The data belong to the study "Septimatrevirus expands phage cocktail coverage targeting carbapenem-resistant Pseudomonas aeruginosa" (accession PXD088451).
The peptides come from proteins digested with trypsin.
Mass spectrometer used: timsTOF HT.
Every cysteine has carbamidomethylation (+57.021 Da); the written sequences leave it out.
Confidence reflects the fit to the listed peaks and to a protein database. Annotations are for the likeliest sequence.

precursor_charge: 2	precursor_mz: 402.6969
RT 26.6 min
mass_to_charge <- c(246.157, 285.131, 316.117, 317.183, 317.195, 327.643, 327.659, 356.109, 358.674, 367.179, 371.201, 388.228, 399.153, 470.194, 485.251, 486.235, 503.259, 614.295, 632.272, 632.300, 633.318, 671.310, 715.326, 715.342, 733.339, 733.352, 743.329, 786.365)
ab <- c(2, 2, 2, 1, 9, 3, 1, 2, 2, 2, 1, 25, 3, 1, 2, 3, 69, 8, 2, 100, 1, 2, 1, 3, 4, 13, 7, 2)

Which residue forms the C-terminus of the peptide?
R = arginine.

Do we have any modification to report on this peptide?
No modification to report.

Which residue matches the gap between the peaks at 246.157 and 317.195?
The gap is 71.038, which matches alanine (A), residue mass 71.037.

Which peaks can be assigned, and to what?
{"y2": 246.157, "int EDA": 316.117, "y3": 317.195, "y7++": 367.179, "y4-NH3": 371.201, "y4": 388.228, "b4-H2O": 399.153, "b5-H2O": 470.194, "y5-H2O": 485.251, "y5-NH3": 486.235, "y5": 503.259, "y6-H2O": 614.295, "y6": 632.300, "y7-H2O": 715.342, "y7": 733.352}

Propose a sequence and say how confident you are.
ATEDAAAR
Reliability: near certain, 99%
Next best: none close

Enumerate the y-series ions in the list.
y2, y3, y4, y5, y6 and y7.